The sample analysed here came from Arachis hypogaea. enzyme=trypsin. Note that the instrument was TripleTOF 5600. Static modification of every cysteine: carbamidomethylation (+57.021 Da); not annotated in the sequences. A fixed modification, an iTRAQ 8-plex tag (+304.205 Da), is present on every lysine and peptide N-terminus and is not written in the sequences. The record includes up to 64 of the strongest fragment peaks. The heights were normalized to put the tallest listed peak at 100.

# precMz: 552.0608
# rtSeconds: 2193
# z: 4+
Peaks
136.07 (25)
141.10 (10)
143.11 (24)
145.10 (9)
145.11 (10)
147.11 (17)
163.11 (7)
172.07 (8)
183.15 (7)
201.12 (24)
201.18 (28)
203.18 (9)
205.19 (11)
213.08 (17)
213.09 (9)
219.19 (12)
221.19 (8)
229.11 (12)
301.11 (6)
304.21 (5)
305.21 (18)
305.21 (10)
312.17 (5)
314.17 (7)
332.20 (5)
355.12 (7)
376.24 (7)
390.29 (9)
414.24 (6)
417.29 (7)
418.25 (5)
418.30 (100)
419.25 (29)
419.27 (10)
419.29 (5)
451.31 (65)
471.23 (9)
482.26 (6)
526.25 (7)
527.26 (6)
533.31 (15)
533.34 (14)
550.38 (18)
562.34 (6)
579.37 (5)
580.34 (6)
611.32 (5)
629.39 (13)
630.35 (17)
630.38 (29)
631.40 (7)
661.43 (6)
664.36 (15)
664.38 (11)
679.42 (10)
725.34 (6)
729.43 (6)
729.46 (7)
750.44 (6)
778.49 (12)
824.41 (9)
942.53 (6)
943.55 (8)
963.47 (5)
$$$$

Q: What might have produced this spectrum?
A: IPDVVDLGNAEVEVK
Match confidence: confident

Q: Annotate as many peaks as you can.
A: y1 at 451.31; y2 at 550.38; y3 at 679.42; y4 at 778.49; b1 at 418.30; b3 at 630.38; b4 at 729.43; b6 at 943.55; y2-NH3 at 533.34; y3-H2O at 661.43; a1 at 390.29; internal-DVV at 314.17; internal-PDVVD at 526.25; cleaved tag at 305.21